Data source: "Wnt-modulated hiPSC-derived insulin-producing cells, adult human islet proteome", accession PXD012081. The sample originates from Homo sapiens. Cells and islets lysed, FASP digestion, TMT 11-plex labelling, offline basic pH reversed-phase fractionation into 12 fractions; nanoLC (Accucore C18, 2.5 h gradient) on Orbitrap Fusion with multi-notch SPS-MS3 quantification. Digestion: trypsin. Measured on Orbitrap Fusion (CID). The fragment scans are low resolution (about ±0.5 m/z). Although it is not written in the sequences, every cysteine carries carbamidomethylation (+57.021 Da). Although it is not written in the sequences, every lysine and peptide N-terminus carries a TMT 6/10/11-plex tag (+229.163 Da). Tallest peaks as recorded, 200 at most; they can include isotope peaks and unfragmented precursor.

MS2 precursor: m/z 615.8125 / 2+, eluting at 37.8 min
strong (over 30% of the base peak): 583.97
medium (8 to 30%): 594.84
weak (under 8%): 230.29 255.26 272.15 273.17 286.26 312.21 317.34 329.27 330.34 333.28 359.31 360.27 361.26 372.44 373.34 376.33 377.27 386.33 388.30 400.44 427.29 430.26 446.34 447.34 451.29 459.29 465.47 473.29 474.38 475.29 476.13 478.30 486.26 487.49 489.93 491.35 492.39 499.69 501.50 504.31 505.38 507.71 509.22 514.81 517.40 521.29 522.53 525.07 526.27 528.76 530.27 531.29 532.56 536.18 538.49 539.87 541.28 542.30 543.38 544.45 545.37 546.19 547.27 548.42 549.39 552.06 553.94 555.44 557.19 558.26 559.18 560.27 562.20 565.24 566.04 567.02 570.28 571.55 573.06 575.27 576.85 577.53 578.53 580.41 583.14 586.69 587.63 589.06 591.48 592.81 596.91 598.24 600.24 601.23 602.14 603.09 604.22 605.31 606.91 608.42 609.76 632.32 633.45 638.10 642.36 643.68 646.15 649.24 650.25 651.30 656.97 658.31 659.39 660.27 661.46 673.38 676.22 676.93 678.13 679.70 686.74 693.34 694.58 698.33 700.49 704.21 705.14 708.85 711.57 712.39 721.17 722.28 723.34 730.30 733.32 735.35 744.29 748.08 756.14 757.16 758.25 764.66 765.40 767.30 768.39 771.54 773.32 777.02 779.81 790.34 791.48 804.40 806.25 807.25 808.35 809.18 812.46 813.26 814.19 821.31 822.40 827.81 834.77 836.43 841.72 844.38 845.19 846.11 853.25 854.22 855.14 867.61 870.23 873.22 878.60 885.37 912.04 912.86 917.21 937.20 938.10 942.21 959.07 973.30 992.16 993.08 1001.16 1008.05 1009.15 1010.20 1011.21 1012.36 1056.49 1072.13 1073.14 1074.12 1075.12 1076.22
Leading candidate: MITM(ox)YGNR
Match probability: 85%
Close rivals: n/a
Monoisotopic mass: 1229.6100 Da
Error: +0.4 ppm
Bond coverage: 1 of 7
Source protein: Exportin-7 (XPO7, Q9UIA9)
Protein's organism: Homo sapiens
Order not fixed by the main ion series: M1-T3, M4-R8
Annotated peaks: 575.27 b3; 606.91 parent-H2O^2